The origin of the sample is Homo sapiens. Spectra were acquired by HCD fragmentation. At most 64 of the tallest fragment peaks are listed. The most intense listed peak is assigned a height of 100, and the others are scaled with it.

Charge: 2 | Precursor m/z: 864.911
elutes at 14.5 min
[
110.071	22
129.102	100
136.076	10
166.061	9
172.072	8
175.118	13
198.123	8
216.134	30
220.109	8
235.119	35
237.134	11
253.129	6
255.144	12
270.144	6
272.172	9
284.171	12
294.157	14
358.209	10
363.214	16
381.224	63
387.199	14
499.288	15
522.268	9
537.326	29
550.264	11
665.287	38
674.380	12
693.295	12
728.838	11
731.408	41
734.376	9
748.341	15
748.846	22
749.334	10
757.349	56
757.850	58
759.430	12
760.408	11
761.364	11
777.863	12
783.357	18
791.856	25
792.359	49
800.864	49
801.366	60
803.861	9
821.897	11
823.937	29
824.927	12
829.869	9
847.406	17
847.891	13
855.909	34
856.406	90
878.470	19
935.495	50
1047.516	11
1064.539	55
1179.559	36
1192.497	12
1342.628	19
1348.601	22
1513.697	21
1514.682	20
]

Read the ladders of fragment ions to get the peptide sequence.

Given a precursor m/z of 864.911 and a charge of 2+, the neutral mass equals 1727.807 Da.

y-ion series, C-terminus onward, starting at 19.018 (water plus a proton):
y2 284.171: +265.153 = tentatively H + K, order unknown
y3 381.224: +97.053 = P
y4 537.326: +156.102 = R
y5 674.380: +137.054 = H
y6 731.408: +57.028 = G
y7 878.470: +147.062 = F
y8 935.495: +57.025 = G
y9 1064.539: +129.044 = E
y10 1179.559: +115.020 = D
y11 1342.628: +163.069 = Y
y13 1513.697: +171.069 = tentatively G + N, order unknown
Beyond the last y ion, up to the whole peptide (MH+): 215.12 = tentatively K + S, order unknown

b ladder (N-terminus first), start = proton (1.007):
b2 216.134: +215.127 = tentatively K + S, order unknown
b4 387.199: +171.065 = tentatively G + N, order unknown
b5 550.264: +163.065 = Y
b6 665.287: +115.023 = D
b? 1192.497: +527.210 = an open gap
b? 1348.601: +156.104 = R
Step from the last b ion to MH+ less water: 362.20 = an open gap

Putting the steps together: <215.127><171.065>YDEGFGHRP<265.153>. This is not a full sequence.

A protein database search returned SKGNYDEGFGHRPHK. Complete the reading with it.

The gap of 215.127 is SK, calculated 215.127.
The gap of 171.065 is GN, calculated 171.064.
The gap of 265.153 is HK, calculated 265.154.
Total: 1727.813 Da calculated, 1727.807 Da from the precursor.

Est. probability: 98%
Peak assignments: imm(H) at 110.07, y1-H2O at 129.10, imm(Y) at 136.08, int(GN) at 172.07, b2-H2O at 198.12, b2 at 216.13, int(PH) at 235.12, b3-H2O at 255.14, y2 at 284.17, y3-H2O at 363.21, y3 at 381.22, b4 at 387.20, a5 at 522.27, y4 at 537.33, b5 at 550.26, b6 at 665.29, y5 at 674.38, y12^2 at 728.84, y6 at 731.41, y13-H2O^2 at 748.34, y13-NH3^2 at 748.85, y13^2 at 757.35, y13^2 iso1 at 757.85, b14-NH3^2 at 783.36, b14^2 at 791.86, p-H2O^2 at 855.91, p-NH3^2 at 856.41, y7 at 878.47, y8 at 935.50, y9-NH3 at 1047.52, y9 at 1064.54, y10 at 1179.56, b11 at 1192.50, y11 at 1342.63, b12 at 1348.60, y13 at 1513.70